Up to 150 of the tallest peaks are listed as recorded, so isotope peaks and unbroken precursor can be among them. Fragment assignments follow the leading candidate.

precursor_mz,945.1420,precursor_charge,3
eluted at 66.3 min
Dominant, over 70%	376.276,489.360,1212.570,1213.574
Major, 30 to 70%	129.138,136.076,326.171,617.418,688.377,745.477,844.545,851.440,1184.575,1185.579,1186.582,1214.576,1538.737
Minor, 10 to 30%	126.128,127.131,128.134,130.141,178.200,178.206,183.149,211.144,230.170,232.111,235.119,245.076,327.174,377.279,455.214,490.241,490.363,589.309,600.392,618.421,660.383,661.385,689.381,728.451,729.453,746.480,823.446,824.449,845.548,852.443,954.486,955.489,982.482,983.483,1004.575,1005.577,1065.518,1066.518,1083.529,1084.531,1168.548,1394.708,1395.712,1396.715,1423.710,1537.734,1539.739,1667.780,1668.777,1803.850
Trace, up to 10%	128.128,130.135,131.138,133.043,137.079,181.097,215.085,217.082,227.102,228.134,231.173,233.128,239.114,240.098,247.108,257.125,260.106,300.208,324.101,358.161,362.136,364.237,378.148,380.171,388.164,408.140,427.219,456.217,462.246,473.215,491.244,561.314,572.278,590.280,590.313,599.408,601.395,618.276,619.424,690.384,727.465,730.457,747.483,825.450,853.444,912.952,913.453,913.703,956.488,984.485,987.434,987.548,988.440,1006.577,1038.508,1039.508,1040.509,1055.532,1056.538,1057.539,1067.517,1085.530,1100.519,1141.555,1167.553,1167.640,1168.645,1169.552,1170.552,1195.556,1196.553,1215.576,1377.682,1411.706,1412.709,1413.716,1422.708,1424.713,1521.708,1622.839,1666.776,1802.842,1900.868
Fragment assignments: 376.276 y1; 489.360 y2; 617.418 y3; 745.477 y4; 844.545 y5; 1004.575 y6; 1167.640 y7; 1411.706 y9; 490.241 b4; 589.309 b5; 688.377 b6; 851.440 b7; 982.482 b8; 1083.529 b9; 1212.570 b10; 1422.708 b12; 1537.734 b13; 1666.776 b14; 599.408 y3-H2O; 600.392 y3-NH3; 727.465 y4-H2O; 728.451 y4-NH3; 987.548 y6-NH3; 983.483 y14-NH3^2+; 473.215 b4-NH3; 572.278 b5-NH3; 1065.518 b9-H2O; 462.246 a4; 561.314 a5; 660.383 a6; 823.446 a7; 954.486 a8; 1055.532 a9; 1184.575 a10; 1394.708 a12; 183.149 int. PI-CO; 211.144 int. PI; 217.082 int. DE-CO; 227.102 int. EP; 228.134 int. VQ; 232.111 int. C[Carbamidomethyl]V-CO; 245.076 int. DE; 257.125 int. QQ; 260.106 int. C[Carbamidomethyl]V; 324.101 int. YC[Carbamidomethyl]; 326.171 int. PID; 358.161 int. IDE; 362.136 int. MTE; 388.164 int. C[Carbamidomethyl]VQ; 408.140 int. DEY; 455.214 int. EPID; 618.276 int. PIDEY; 133.043 immonium C(cam); 136.076 immonium Y; 230.170 cleaved tag; 126.128 tag reporter; 127.131 tag reporter; 128.128 tag reporter; 128.134 tag reporter; 129.138 tag reporter; 130.135 tag reporter; 130.141 tag reporter; 131.138 tag reporter; 137.079 immonium Y isotope; 231.173 cleaved tag isotope; 327.174 int. PID isotope; 377.279 y1 isotope; 456.217 int. EPID isotope; 490.363 y2 isotope; 491.244 b4 isotope; 590.313 b5 isotope; 601.395 y3-NH3 isotope; 618.421 y3 isotope; 619.424 y3 2nd isotope; 661.385 a6 isotope; 689.381 b6 isotope; 690.384 b6 2nd isotope; 729.453 y4-NH3 isotope; 730.457 y4-NH3 2nd isotope; 746.480 y4 isotope; 747.483 y4 2nd isotope; 824.449 a7 isotope; 825.450 a7 2nd isotope; 845.548 y5 isotope; 852.443 b7 isotope; 853.444 b7 2nd isotope; 955.489 a8 isotope; 956.488 a8 2nd isotope; 1005.577 y6 isotope; 1006.577 y6 2nd isotope; 1056.538 a9 isotope; 1057.539 a9 2nd isotope; 1084.531 b9 isotope; 1085.530 b9 2nd isotope; 1168.645 y7 isotope; 1185.579 a10 isotope; 1186.582 a10 2nd isotope; 1213.574 b10 isotope; 1214.576 b10 2nd isotope; 1215.576 b10 3rd isotope
Sequence: RGFEVVYMTEPIDEYC[Carbamidomethyl]VQQLK[TMT6plex] [0.99]
Mass error: +0.4 ppm; Explained intensity: 81%; Bond coverage: 16 of 20; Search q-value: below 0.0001; Protein: Heat shock protein HSP 90-beta (Hsp90ab1, P11499); Residues: 506-526; Taxon: Mus musculus; Observed mass: 2832.404 Da; Order not fixed by the main ion series: R1-E4, P11-I12

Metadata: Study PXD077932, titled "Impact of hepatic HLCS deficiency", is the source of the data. The analysed material came from Mus musculus. Recorded for this sample: run type: fraction series; material: liver; genotype: Hlcs floxed; time: 24 h fasted; tmt mix: eGFP-injected control and iCre-injected Hlcs liver knockout; fraction: 15. Protease: trypsin. The instrument was Orbitrap Fusion Lumos, and the fragmentation method was HCD.